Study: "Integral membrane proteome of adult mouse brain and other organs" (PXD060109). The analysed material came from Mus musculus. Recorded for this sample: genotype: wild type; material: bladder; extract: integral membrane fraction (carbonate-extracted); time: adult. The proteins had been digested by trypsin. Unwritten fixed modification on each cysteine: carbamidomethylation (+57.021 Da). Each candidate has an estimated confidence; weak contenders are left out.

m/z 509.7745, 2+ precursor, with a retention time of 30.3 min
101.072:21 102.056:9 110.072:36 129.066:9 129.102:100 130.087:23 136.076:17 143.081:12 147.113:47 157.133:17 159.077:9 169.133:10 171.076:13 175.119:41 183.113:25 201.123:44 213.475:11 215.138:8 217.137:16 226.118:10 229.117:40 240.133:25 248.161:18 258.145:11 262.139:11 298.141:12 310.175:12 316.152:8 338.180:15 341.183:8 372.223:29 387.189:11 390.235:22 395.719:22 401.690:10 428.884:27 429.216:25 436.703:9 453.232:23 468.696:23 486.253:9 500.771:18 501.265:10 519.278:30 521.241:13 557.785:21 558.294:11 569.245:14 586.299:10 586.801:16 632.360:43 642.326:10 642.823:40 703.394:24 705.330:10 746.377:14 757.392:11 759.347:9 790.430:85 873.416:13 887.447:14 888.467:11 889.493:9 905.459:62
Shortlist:
- LDSALEKDK - 0.99
Calculated mass: 1017.5342 Da; Bond coverage: 8 of 8; Organism: Mus musculus; Observed mass: 1017.534 Da
Matched peaks: y1-H2O (129.102), y7 (790.430), y8 (905.459), y1 (147.113), a2 (201.123), y5 (632.360), b2 (229.117), y4 (519.278), y3-H2O (372.223), int. EK-H2O (240.133), y6 (703.394), y8^2 (453.232), y1-NH3 (130.087), y3 (390.235), y7^2 (395.719), precursor-H2O^2 (500.771), y8-H2O (887.447), b3-H2O (298.141), y2 (262.139), int. EK (258.145), b4 (387.189), precursor-NH3^2 (501.265), int. SA (159.077), Imm-E (102.056), int. LEKD (486.253), b3 (316.152)